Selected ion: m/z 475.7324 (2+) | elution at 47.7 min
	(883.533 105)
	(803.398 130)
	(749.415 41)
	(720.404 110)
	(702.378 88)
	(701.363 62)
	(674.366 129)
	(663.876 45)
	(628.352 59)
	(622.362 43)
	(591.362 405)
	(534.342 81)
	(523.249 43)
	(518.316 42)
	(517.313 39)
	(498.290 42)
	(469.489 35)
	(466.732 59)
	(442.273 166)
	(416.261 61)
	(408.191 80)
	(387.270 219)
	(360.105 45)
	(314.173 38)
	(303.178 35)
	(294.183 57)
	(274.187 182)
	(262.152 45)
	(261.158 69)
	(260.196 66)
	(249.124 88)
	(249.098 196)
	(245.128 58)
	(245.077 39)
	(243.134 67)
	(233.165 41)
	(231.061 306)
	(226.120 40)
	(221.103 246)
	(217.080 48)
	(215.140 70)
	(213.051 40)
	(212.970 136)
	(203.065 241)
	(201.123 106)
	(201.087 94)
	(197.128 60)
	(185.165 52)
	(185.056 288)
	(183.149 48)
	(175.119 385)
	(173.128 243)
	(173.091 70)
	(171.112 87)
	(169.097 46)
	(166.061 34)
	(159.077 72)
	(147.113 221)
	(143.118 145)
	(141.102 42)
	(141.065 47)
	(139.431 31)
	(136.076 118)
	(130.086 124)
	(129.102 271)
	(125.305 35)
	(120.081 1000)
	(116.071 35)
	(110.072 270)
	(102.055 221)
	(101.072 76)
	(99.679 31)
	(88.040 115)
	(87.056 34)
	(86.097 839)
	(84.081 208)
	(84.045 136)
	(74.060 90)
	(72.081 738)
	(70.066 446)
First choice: DDEGFIVR
Estimated confidence: 99%
Calculated monoisotopic mass: 949.4505 Da; Bond coverage: 6 of 7; Protein match: Unconventional myosin-VI (MYO6, E1BPK6); Protein positions: 573-580; Measured neutral mass: 949.450 Da; Stretches of unproven order: none
Assignments:
72.081: Imm-V
84.045: Imm-E-H2O
86.097: Imm-L/I
88.040: a1
102.055: Imm-E
120.081: Imm-F
175.119: y1
203.065: a2
213.051: b2-H2O
217.080: internal DE-CO
231.061: b2
233.165: internal FI-CO
245.077: internal DE
261.158: internal FI
274.187: y2
360.105: b3
387.270: y3
466.732: precursor-H2O^2
517.313: y4-NH3
534.342: y4
591.362: y5
720.404: y6

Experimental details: Sample from Bos taurus. The digest was prepared with trypsin. These spectra were measured on Q Exactive HF.